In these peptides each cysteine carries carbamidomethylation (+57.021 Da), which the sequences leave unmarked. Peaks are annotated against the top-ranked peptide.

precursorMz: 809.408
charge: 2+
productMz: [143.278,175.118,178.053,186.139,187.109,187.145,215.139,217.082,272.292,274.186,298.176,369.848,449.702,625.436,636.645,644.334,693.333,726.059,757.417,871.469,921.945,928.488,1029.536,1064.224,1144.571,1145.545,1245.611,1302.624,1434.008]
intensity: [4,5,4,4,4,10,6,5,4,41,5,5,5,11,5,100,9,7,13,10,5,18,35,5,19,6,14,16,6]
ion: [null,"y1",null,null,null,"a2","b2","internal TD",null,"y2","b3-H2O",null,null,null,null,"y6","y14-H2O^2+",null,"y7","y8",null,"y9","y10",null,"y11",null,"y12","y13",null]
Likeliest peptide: ITTGTDTGNLPSADVR
Estimated confidence: very high
Also possible: none
Modifications: none; Elemental formula: C66H112N20O27; Matched intensity: 80%; Observed mass: 1616.801 Da

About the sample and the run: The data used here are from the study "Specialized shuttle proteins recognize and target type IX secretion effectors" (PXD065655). The sample was obtained from Flavobacterium johnsoniae. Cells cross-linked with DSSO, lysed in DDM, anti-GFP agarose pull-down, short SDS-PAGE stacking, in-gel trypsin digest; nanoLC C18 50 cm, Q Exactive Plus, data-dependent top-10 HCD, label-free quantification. Conditions of this sample: strain: CJ1827 (streptomycin-resistant derivative of ATCC 17061); material: cell lysate; medium: Casitone Yeast Extract (CYE); extract: anti-GFP co-immunoprecipitation after DSSO cross-linking. Proteolysis: trypsin. Note that the instrument was Q Exactive Plus. Processing: isotope clusters collapsed and converted to charge 1; other peaks left as measured.